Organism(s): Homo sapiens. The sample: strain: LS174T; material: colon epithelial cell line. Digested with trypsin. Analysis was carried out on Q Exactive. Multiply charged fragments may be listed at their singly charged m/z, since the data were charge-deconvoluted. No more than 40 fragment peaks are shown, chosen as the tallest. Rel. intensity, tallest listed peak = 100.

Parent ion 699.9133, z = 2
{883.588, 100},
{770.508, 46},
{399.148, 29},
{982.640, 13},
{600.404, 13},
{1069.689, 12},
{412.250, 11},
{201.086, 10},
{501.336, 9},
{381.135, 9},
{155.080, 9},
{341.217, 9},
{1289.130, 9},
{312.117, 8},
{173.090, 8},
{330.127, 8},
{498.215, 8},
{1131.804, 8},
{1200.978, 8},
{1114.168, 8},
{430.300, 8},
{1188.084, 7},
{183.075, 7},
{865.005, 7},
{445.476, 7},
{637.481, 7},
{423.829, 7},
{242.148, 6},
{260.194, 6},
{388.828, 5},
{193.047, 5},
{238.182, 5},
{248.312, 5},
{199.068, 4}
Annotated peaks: 260.194 is y2 | 430.300 is y4 | 501.336 is y5 | 600.404 is y6 | 770.508 is y8 | 883.588 is y9 | 1069.689 is y11 | 201.086 is b2 | 330.127 is b3 | 183.075 is b2-18 | 312.117 is b3-18 | 399.148 is b4-18 | 498.215 is b5-18 | 173.090 is a2 | 242.148 is internal VAA | 341.217 is internal AVVA
Assignment: EAESVLAVVAAVLK
Confidence in the match: 0.99
Modifications: none | Monoisotopic mass: 1397.8130 Da | Error: -0.7 ppm | Intensity explained: 68% | Backbone bonds with an ion: 8 of 13 | Protein: Unconventional myosin-Ib (MYO1B, O43795) | Observed mass: 1397.812 Da | Peptide ends: one end was not made by the enzyme